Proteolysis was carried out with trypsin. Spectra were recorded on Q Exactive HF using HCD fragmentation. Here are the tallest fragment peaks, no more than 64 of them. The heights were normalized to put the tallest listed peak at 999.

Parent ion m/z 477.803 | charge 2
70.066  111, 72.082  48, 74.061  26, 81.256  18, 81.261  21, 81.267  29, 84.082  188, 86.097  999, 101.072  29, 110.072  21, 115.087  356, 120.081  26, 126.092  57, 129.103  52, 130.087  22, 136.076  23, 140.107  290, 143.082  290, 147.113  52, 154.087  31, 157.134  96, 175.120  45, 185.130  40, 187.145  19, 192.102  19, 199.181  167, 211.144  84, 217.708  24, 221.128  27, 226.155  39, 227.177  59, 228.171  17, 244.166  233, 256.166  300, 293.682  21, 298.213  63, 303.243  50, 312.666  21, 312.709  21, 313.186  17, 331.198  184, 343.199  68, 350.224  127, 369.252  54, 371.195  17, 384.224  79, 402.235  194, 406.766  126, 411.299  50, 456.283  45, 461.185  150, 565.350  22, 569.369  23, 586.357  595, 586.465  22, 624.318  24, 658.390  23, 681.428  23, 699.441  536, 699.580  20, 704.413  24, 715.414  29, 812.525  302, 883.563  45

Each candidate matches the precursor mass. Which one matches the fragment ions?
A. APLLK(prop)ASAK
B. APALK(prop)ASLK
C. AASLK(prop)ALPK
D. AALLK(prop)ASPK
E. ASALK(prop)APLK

Choice D, AALLK(prop)ASPK. Looking at matched b and y ions, we get 2 for A, 2 for B, 7 for C, 15 for D and 3 for E.

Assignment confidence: 90%
Fragment matches: 70.066: imm. P, 84.082: imm. K-NH3, 86.097: imm. L/I, 115.087: a2, 129.103: y1-H2O, 130.087: y1-NH3, 143.082: b2, 147.113: y1, 157.134: AL-CO internal, 185.130: AL internal, 199.181: LL-CO internal, 226.155: y2-H2O, 227.177: LL internal, 228.171: a3, 244.166: y2, 256.166: b3, 293.682: y5++, 298.213: LK(prop) internal, 312.709: b6++, 313.186: y3-H2O, 331.198: y3, 343.199: K(prop)AS internal, 350.224: y6++, 369.252: b4, 384.224: y4-H2O, 402.235: y4, 406.766: y7++, 411.299: LLK(prop) internal, 456.283: LK(prop)AS internal, 586.357: y5, 681.428: y6-H2O, 699.441: y6, 812.525: y7, 883.563: y8